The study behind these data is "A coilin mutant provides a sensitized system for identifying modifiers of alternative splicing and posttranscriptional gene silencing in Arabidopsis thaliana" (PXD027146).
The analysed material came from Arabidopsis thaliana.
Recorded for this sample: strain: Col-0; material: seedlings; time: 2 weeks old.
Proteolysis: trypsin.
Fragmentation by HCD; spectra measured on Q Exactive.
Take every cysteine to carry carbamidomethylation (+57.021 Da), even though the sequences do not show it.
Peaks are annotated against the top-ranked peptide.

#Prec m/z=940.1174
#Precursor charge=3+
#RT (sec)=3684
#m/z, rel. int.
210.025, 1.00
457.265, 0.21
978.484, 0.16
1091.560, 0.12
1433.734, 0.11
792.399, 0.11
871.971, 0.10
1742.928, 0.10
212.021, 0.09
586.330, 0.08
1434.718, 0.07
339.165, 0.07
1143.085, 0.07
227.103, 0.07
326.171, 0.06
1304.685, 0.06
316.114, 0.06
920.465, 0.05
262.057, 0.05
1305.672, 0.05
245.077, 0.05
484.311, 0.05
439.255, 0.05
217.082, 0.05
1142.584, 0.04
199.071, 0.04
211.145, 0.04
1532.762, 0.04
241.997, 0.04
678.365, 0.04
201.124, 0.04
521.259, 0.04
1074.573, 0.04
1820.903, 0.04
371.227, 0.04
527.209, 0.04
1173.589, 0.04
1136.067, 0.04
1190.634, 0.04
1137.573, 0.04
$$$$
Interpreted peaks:
y6 678.365
y7 792.399
y8 978.484
y9 1091.560
y10 1190.634
y11 1304.685
y12 1433.734
y13 1532.762
y15 1742.928
y15(2+) 871.971
y20(2+) 1137.573
y10-NH3 1173.589
b6-H2O 527.209
int(DEA) 316.114
int(EPLV) 439.255
Peptide: AGTDEASLDSEPLVENVLWNGNMTKK
Posterior probability: 0.90
Elemental formula: C120H192N32O44S; Theoretical neutral mass: 2817.3491 Da; Mass error: -6.6 ppm; Backbone bonds with an ion: 10 of 25; Protein match: Coilin (COIL, Q8RWK8); Location: 344-369; Organism: Arabidopsis thaliana; Measured neutral mass: 2817.330 Da; Order not fixed by the main ion series: A1-A6, S7-E11, P12-L13, G21-K26